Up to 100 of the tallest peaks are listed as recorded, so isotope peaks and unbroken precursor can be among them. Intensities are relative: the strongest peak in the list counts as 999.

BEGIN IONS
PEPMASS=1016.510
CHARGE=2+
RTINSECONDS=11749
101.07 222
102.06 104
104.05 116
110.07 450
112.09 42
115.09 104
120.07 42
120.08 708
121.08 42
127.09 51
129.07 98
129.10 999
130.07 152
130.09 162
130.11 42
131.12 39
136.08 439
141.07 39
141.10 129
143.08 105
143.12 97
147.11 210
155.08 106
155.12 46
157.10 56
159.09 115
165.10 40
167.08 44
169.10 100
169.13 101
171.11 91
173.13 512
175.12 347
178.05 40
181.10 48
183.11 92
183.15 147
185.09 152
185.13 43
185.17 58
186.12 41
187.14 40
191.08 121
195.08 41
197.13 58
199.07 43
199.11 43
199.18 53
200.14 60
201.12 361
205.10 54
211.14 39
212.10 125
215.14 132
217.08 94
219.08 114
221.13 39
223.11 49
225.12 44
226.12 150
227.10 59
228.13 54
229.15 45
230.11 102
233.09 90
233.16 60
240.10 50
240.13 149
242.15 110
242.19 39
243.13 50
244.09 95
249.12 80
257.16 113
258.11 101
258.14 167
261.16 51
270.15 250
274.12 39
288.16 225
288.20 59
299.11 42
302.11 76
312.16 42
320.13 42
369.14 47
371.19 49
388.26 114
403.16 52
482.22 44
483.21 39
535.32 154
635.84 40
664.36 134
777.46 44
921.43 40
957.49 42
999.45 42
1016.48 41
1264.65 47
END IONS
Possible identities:
#1 SISMTTFTQQEIEFLQK selected as M+1 - 0.80
#2 SISMTTFTQ[Deamidated]QEIEFLQK - 0.05
#3 SISMTTFTQQ[Deamidated]EIEFLQK - 0.05
Species: Homo sapiens
Precursor neutral mass: 2031.005 Da (M+1 peak)
Explained peaks, taking the likeliest candidate: imm. Q at 101.07, imm. E at 102.06, imm. M at 104.05, imm. F at 120.08, imm. F iso1 at 121.08, y1-18 at 129.10, y1-17 at 130.09, y1-18 iso1 at 130.11, y1 at 147.11, a2 at 173.13, b2-18 at 183.11, b2 at 201.12, y2-18 at 257.16, y2-17 at 258.14, b3-18 at 270.15, b3 at 288.16, SMT-18 internal at 302.11, SMT internal at 320.13, QEI internal at 371.19, y3 at 388.26, y4 at 535.32, y5 at 664.36, y6 at 777.46

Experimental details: Sample: Homo sapiens. Recorded for this sample: material: peripheral blood mononuclear cells; treatment: untreated control; extract: nuclear proteins; method: Q Exactive LC-MS/MS. Protease: trypsin. Fragmentation method: HCD.